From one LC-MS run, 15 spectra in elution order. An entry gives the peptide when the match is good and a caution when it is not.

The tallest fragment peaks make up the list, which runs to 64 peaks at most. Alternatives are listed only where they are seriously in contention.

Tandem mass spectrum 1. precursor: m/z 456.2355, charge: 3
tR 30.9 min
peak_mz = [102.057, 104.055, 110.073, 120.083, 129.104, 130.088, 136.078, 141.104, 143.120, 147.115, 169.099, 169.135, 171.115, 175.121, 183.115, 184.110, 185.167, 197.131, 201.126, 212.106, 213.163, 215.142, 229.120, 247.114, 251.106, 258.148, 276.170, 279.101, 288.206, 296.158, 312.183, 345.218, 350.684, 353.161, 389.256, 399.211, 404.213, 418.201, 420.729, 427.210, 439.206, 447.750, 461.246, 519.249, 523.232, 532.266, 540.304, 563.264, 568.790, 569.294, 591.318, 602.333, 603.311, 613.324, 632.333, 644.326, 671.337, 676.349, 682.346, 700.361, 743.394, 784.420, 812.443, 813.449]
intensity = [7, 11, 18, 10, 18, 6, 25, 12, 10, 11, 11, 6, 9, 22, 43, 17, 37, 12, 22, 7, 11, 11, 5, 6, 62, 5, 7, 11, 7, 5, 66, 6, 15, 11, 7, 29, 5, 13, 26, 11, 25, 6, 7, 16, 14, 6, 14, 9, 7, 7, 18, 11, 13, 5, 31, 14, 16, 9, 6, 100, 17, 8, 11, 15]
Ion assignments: 312.183: y(2) | 201.126: a(2) | 175.121: y(1) | 110.073: H immonium | 671.337: y(5) | 540.304: y(4) | 427.210: y(3) | 353.161: int(TNH) | 104.055: M immonium | 563.264: b(5)-H2O | 676.349: b(6)-H2O | 784.420: y(6) | 569.294: y(9)(2+)+i | 461.246: y(7)(2+) | 102.057: a(1) | 568.790: y(9)(2+) | 229.120: b(2)
Best match: EVTNHIMIDHR picked at isotope +2
Estimated confidence: 0.99
Monoisotopic mass: 1363.6667 Da
Matched intensity: 25%
Source protein: Xanthine phosphoribosyltransferase (xpt, A0ABM9V4L2)

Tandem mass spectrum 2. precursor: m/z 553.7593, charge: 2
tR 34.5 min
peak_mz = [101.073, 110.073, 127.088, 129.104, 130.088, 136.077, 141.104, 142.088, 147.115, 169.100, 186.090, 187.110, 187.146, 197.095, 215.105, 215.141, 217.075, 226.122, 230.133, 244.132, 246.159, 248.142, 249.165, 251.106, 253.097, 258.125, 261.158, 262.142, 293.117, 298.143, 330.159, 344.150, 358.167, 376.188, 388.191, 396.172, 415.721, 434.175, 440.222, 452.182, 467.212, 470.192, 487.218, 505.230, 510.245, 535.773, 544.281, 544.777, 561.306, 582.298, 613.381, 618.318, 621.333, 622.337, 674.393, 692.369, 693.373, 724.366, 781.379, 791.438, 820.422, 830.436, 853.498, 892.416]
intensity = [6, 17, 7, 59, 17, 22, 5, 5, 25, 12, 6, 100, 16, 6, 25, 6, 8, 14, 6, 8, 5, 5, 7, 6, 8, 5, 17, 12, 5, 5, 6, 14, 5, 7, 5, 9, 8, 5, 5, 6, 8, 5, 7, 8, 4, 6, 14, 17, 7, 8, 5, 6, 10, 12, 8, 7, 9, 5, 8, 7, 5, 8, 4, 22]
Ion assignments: none made
Best match: not identified

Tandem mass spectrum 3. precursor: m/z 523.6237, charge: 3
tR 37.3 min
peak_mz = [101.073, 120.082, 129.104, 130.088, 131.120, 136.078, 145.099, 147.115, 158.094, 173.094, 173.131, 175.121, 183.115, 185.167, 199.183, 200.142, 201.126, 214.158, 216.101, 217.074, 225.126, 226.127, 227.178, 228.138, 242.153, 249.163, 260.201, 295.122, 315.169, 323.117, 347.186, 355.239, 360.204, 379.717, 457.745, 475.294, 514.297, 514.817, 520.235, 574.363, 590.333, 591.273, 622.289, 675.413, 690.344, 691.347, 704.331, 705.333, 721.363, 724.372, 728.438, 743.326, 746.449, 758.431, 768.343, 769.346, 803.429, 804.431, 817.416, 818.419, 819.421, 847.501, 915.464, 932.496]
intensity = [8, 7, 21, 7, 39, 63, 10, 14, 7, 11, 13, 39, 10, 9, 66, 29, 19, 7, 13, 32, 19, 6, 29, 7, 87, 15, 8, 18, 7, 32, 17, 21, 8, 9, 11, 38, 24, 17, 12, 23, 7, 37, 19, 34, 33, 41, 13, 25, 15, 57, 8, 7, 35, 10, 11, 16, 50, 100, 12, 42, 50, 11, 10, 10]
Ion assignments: 136.078: Y immonium | 475.294: y(4) | 746.449: y(7) | 675.413: y(6) | 705.333: b(6)-NH3+i | 574.363: y(5) | 129.104: y(1)-H2O | 622.289: b(5) | 721.363: b(6) | 147.115: y(1) | 704.331: b(6)-NH3 | 847.501: y(8) | 728.438: y(7)-H2O | 260.201: y(2) | 101.073: Q immonium | 130.088: y(1)-NH3
Best match: YDKTNVTATVSQIK picked at isotope +1
Estimated confidence: 0.99
Monoisotopic mass: 1566.8253 Da
Matched intensity: 23%

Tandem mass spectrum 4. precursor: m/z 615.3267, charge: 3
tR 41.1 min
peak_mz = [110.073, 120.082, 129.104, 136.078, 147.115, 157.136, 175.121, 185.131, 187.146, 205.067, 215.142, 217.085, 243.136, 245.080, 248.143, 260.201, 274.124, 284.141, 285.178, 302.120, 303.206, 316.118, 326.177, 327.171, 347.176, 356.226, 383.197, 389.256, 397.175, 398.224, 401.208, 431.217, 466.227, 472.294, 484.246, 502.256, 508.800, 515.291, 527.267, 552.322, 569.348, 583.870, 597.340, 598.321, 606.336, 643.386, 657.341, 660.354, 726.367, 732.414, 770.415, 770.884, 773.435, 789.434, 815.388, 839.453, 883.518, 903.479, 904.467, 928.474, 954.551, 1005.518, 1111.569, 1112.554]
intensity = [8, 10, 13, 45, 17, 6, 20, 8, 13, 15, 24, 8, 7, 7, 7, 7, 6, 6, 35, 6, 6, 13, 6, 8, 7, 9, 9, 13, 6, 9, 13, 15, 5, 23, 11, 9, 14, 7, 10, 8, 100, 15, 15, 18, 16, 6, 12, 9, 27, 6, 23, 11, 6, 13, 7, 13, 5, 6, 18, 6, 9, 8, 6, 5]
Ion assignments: 569.348: y(5) | 136.078: Y immonium | 285.178: y(5)(2+) | 726.367: b(6) | 215.142: int(IT) | 472.294: y(4) | 175.121: y(1) | 904.467: y(8) | 839.453: b(7) | 789.434: y(7) | 187.146: int(IT-CO) | 527.267: b(4) | 120.082: F immonium | 398.224: b(3) | 110.073: H immonium | 1005.518: y(9) | 217.085: int(TN(deam)) | 552.322: y(5)-NH3 | 732.414: y(6) | 1112.554: b(10)
Best match: FIHEAQITN(deam)GYPPTVR
Estimated confidence: 0.95
Monoisotopic mass: 1842.9264 Da
Matched intensity: 49%

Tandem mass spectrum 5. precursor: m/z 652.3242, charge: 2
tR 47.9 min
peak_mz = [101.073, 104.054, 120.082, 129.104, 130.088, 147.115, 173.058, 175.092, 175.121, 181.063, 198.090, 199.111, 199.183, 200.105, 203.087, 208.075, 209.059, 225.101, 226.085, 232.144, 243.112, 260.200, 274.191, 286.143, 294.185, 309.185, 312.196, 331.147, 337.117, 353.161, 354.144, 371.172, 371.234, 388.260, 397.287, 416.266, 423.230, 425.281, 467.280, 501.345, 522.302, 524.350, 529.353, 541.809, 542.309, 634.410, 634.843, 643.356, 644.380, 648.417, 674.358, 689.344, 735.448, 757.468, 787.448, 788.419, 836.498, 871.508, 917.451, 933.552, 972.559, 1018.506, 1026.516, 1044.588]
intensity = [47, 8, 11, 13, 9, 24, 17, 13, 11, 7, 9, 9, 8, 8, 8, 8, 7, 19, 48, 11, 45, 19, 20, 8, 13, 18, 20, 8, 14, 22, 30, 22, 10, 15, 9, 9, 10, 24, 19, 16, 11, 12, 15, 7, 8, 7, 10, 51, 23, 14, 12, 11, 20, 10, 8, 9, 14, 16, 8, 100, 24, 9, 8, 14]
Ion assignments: 274.191: y(2) | 173.058: b(1) | 175.121: y(1) | 689.344: y(5) | 788.419: y(6) | 1018.506: y(8) | 286.143: b(2) | 917.451: y(7)
Best match: (carb)-ELTEVYHDVR
Estimated confidence: 0.30

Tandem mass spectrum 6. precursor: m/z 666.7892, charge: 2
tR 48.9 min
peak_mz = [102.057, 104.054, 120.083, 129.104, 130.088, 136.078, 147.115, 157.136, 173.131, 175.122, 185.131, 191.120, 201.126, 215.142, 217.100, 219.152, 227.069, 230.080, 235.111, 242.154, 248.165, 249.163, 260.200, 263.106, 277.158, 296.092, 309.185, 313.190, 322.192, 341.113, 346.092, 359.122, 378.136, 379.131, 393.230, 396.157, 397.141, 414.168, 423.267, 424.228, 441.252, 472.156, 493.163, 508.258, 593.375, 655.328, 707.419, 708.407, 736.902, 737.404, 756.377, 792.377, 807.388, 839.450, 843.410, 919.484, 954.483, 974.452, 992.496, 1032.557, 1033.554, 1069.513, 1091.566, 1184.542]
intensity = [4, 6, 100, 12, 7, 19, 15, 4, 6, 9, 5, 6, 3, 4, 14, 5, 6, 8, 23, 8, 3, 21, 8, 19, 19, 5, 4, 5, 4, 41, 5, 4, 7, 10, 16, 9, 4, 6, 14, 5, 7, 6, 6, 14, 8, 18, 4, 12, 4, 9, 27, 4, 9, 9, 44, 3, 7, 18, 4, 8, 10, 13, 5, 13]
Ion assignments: 120.083: F immonium | 843.410: y(7) | 341.113: b(3)-H2O | 756.377: y(6) | 235.111: int(FD-CO) | 263.106: int(FD) | 655.328: y(5) | 974.452: y(8) | 393.230: y(3) | 508.258: y(4) | 175.122: y(1) | 230.080: int(N(deam)N) | 472.156: b(4)-H2O | 104.054: M immonium | 227.069: b(2)-H2O | 322.192: y(2) | 359.122: b(3) | 102.057: a(1)
Best match: EN(deam)NMSTFDAFR
Estimated confidence: 0.85
Other candidates: ENN(deam)MSTFDAFR (confidence 0.15)
Monoisotopic mass: 1331.5452 Da
Matched intensity: 50%

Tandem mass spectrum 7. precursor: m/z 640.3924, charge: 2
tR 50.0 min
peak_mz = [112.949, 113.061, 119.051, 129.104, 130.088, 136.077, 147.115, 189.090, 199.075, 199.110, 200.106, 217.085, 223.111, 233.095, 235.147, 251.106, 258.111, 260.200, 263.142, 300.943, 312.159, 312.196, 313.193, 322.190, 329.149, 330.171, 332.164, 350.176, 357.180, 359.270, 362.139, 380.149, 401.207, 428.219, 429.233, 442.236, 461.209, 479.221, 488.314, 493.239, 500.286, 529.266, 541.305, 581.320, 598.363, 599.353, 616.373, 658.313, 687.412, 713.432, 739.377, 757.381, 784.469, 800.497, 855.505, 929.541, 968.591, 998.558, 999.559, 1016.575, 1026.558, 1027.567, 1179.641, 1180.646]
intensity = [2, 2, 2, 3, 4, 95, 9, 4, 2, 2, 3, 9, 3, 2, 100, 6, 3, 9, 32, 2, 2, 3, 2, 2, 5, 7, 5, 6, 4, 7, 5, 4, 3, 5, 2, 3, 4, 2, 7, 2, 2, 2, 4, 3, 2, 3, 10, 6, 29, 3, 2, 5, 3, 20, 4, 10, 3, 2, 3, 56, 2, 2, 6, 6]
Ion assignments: 616.373: y(5) | 147.115: y(1) | 260.200: y(2) | 130.088: y(1)-NH3 | 855.505: y(8) | 968.591: y(9) | 599.353: y(5)-NH3 | 129.104: y(1)-H2O | 713.432: y(6) | 784.469: y(7) | 312.196: b(3) | 199.110: b(2) | 598.363: y(5)-H2O
Best match: TPILAAPVEQLK
Estimated confidence: 0.90
Monoisotopic mass: 1278.7547 Da
Matched intensity: 10%

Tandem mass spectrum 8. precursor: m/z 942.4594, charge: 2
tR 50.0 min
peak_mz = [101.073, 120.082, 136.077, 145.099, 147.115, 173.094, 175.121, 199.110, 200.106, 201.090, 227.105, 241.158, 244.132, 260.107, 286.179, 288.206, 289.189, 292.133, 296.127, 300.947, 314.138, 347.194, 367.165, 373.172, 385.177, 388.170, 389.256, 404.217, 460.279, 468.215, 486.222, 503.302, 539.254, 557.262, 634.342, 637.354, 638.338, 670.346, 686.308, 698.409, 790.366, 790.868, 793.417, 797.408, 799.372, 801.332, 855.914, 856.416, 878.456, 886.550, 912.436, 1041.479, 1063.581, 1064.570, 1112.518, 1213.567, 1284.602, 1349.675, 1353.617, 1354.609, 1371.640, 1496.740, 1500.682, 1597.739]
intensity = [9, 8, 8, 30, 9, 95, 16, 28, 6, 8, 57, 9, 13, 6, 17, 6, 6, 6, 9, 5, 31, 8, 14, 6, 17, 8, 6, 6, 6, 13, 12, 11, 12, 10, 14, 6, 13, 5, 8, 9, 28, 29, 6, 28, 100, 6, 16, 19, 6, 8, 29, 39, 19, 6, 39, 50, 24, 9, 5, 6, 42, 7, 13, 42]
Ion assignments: 1063.581: y(9) | 1349.675: y(12) | 101.073: Q immonium | 147.115: y(1) | 347.194: y(3) | 388.170: b(4) | 136.077: Y immonium | 120.082: F immonium | 1496.740: y(13) | 460.279: y(4) | 260.107: b(3)
Best match: MGAQFGNDPEYTIIAEK
Estimated confidence: 0.80

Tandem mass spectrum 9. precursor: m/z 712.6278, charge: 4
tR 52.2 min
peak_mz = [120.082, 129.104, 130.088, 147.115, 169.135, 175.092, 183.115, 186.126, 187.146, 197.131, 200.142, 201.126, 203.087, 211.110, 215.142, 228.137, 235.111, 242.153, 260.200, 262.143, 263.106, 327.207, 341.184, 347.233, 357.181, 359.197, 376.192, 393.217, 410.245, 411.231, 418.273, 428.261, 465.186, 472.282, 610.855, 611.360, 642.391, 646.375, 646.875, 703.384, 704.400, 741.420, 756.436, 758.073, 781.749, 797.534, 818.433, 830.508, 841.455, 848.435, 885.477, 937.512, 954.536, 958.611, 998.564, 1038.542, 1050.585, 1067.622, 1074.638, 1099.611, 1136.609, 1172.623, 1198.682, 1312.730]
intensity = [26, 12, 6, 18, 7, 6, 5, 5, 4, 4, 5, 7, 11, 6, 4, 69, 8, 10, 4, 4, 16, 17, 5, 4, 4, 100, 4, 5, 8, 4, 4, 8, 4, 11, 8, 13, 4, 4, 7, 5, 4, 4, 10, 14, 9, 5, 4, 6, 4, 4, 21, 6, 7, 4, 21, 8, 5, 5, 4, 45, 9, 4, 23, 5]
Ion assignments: 120.082: F immonium | 147.115: y(1) | 263.106: b(2) | 758.073: y(19)(3+) | 129.104: y(1)-H2O | 781.749: y(20)(3+) | 1136.609: y(19)(2+) | 235.111: a(2) | 1038.542: y(17)(2+) | 410.245: int(IQAP) | 130.088: y(1)-NH3 | 797.534: y(7) | 357.181: int(DIQ) | 376.192: b(3)
Best match: FDIQAPVSEFNRDEWNTPNKVIVK picked at isotope +1
Estimated confidence: 0.90
Monoisotopic mass: 2845.4399 Da
Matched intensity: 21%
Source protein: D-alanyl carrier protein (dltC, A0A9Q3XU11)

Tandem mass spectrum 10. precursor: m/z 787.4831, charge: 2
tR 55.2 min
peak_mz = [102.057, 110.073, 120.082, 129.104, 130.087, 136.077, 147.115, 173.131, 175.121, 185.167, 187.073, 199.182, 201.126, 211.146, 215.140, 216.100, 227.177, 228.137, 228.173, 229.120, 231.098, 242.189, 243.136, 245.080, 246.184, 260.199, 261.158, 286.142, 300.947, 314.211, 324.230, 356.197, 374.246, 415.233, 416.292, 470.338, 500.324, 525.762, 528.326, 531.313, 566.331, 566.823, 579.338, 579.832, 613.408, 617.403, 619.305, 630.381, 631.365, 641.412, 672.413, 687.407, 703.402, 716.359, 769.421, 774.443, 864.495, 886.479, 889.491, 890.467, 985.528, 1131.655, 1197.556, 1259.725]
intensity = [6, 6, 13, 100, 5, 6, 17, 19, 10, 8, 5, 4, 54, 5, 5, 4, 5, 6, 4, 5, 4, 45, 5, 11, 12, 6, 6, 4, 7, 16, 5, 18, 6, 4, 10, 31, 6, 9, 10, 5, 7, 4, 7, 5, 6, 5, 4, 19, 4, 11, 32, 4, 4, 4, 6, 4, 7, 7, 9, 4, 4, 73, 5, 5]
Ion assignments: 129.104: y(1)-H2O | 1131.655: y(11) | 201.126: b(2) | 173.131: a(2) | 147.115: y(1) | 314.211: b(3) | 120.082: F immonium | 246.184: y(2) | 416.292: y(4) | 864.495: y(8) | 579.338: b(11)(2+) | 566.331: y(11)(2+) | 130.087: y(1)-NH3 | 228.173: y(2)-H2O | 286.142: int(VDA)
Best match: SIIKPAVSFVDAVVK picked at isotope +1
Estimated confidence: 0.99
Monoisotopic mass: 1571.9287 Da
Matched intensity: 46%

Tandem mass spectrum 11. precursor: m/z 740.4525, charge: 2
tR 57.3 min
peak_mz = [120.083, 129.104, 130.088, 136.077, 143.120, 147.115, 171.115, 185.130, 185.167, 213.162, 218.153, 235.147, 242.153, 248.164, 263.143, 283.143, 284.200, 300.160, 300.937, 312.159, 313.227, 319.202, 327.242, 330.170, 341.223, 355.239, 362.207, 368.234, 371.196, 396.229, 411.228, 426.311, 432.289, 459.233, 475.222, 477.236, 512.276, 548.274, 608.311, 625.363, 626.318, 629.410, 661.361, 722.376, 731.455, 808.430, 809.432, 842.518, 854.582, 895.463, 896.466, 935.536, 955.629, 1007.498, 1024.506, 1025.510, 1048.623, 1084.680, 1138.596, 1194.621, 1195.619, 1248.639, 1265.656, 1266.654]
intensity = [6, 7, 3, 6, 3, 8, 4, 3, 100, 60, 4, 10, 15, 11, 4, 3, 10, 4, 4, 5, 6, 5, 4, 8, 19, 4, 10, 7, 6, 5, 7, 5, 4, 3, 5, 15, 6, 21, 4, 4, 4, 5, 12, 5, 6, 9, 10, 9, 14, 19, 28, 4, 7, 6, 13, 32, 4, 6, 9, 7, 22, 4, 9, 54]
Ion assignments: 854.582: y(8) | 147.115: y(1) | 368.234: a(4) | 955.629: y(9) | 129.104: y(1)-H2O | 1084.680: y(10) | 731.455: parent-H2O(2+) | 396.229: b(4) | 319.202: y(3) | 608.311: b(6)-H2O | 218.153: y(2) | 432.289: y(4) | 1048.623: b(10) | 626.318: b(6) | 935.536: b(9) | 283.143: b(3) | 130.088: y(1)-NH3
Best match: KN(-nh3)GIETPVLILTAK
Estimated confidence: 0.35

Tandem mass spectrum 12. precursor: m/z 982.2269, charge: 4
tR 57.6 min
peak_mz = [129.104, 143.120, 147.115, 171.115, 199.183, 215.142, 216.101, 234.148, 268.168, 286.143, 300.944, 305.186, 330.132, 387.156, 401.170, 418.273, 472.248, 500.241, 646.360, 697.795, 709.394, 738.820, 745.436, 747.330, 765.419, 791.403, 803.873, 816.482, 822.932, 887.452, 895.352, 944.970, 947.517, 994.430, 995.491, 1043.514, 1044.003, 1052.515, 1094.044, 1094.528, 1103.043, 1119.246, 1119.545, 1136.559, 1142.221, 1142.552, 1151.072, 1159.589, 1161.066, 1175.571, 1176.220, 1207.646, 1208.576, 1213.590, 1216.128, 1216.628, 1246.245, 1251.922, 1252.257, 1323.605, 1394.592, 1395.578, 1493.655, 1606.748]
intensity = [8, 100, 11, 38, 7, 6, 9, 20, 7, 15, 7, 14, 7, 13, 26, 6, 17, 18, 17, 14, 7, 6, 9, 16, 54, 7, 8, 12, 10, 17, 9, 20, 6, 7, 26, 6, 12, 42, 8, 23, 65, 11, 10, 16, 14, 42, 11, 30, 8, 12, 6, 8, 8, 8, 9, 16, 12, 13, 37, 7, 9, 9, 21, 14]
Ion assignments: 143.120: a(2) | 1103.043: y(20)(2+) | 765.419: y(14)(2+) | 1142.552: y(30)(3+)+i | 1052.515: y(19)(2+) | 171.115: b(2) | 1252.257: y(33)(3+)+i | 1159.589: y(21)(2+) | 995.491: y(18)(2+) | 401.170: b(4) | 1094.528: y(20)-NH3(2+) | 1493.655: b(13) | 944.970: y(17)(2+) | 234.148: y(2) | 500.241: b(5) | 646.360: y(6) | 472.248: a(5) | 887.452: y(16)(2+) | 1216.628: y(22)(2+)+i | 747.330: b(13)(2+) | 286.143: b(3) | 697.795: b(12)(2+) | 1606.748: b(14) | 1142.221: y(30)(3+) | 305.186: y(3) | 1251.922: y(33)(3+) | 1044.003: y(19)-NH3(2+) | 1151.072: y(21)-NH3(2+) | 147.115: y(1) | 822.932: y(15)(2+) | 1216.128: y(22)(2+) | 1394.592: b(12) | 216.101: int(TN) | 745.436: y(7) | 129.104: y(1)-H2O | 803.873: b(14)(2+) | 1213.590: y(32)(3+) | 1094.044: y(20)-H2O(2+) | 330.132: int(DDV) | 215.142: int(LT) | 738.820: b(13)-NH3(2+) | 1043.514: y(19)-H2O(2+) | 947.517: y(9) | 418.273: y(4)
Best match: GIDDVANMYHYDVLLTNTDEDPVRETMAVNNLASK picked at isotope +2
Estimated confidence: 0.99
Monoisotopic mass: 3922.8353 Da
Matched intensity: 83%

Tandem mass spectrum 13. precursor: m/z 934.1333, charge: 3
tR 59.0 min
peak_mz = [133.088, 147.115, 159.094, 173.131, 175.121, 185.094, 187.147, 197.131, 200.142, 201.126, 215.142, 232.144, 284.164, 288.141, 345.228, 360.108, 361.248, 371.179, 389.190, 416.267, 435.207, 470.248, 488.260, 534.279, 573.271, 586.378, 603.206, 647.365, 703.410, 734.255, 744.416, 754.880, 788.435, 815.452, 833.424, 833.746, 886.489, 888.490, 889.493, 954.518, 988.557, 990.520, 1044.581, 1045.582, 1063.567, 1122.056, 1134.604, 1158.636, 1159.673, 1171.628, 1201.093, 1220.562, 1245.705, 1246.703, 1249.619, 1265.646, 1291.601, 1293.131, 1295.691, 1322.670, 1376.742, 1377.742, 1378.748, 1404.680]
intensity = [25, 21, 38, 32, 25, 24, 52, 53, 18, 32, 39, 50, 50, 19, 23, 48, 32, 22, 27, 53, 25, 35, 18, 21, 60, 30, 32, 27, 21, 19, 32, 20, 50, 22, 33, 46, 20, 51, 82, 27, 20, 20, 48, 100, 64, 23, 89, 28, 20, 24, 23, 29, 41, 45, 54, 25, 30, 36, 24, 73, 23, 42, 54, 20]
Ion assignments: 1249.619: y(22)(2+) | 197.131: b(2)-H2O | 187.147: a(2) | 284.164: b(3)-H2O | 215.142: b(2) | 1293.131: y(23)(2+) | 1291.601: y(11) | 1220.562: y(10) | 647.365: y(5) | 435.207: y(3) | 175.121: y(1) | 1201.093: y(21)(2+) | 1122.056: y(19)(2+) | 534.279: y(4) | 1404.680: y(12) | 990.520: y(8)
Best match: ITSPSASEIMHLQLADDDDILVMER picked at isotope +1
Estimated confidence: 0.90
Monoisotopic mass: 2798.3466 Da
Matched intensity: 23%
Source protein: GntR family transcriptional regulator (C122C_1406, A0A9Q3XSM2)

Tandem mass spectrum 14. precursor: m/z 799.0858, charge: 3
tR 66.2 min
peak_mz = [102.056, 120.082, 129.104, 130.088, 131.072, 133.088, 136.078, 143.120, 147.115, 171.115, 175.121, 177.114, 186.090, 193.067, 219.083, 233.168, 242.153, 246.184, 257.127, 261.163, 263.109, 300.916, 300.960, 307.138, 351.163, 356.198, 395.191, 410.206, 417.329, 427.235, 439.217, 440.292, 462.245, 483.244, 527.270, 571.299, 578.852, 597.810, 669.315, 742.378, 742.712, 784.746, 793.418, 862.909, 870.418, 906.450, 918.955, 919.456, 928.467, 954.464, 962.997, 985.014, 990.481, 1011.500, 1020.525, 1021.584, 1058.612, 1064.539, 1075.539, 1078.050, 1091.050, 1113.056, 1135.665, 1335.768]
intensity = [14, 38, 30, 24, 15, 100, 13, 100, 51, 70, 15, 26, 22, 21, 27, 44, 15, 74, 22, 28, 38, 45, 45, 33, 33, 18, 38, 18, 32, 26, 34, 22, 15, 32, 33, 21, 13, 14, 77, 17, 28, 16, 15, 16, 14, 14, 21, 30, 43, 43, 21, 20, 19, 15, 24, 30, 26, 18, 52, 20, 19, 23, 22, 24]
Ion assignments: 143.120: a(2) | 246.184: y(2) | 171.115: b(2) | 147.115: y(1) | 928.467: y(17)(2+) | 120.082: F immonium | 919.456: y(17)-H2O(2+) | 129.104: y(1)-H2O | 742.712: y(21)(3+)+i | 1058.612: y(10) | 427.235: b(5) | 1020.525: y(19)(2+) | 130.088: y(1)-NH3 | 1113.056: y(21)(2+) | 257.127: int(ANA) | 985.014: y(18)(2+) | 356.198: b(4) | 410.206: b(5)-NH3 | 742.378: y(21)(3+) | 242.153: b(3) | 102.056: E immonium | 870.418: y(16)-NH3(2+)
Best match: AVANAIVEFTPADVESALALEVK + a calcium ion in place of two protons (+37.947 Da) (site open)
Estimated confidence: 0.40

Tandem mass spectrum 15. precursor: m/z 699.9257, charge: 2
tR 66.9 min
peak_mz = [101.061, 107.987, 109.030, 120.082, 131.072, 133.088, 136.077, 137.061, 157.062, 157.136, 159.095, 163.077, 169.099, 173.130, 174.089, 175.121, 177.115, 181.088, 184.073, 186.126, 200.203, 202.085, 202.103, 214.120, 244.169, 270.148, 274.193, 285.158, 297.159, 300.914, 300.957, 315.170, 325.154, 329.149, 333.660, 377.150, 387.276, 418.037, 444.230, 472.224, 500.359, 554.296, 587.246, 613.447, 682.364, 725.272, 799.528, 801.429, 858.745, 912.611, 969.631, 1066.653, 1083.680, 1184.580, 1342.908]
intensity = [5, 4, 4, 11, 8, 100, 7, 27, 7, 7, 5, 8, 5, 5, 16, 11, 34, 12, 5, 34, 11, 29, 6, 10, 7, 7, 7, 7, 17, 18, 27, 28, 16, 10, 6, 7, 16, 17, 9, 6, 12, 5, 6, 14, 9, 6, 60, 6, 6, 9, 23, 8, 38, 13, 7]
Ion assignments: 799.528: y(6) | 1083.680: y(9) | 202.085: b(2) | 315.170: b(3) | 969.631: y(8) | 297.159: b(3)-H2O | 174.089: a(2) | 387.276: y(3) | 613.447: y(5) | 500.359: y(4) | 175.121: y(1) | 912.611: y(7) | 1066.653: y(9)-NH3 | 274.193: y(2) | 285.158: int(LNG) | 159.095: W immonium | 184.073: b(2)-H2O
Best match: NSLNGIWLILVR picked at isotope +1
Estimated confidence: 0.99
Monoisotopic mass: 1396.8191 Da
Matched intensity: 38%

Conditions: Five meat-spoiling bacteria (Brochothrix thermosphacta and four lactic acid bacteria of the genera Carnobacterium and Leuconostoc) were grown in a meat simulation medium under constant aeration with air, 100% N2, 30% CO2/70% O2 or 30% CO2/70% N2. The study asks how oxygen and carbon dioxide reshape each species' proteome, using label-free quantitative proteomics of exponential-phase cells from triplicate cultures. The proteins had been digested by trypsin. Fragment spectra were generated by HCD and measured on Q Exactive HF-X.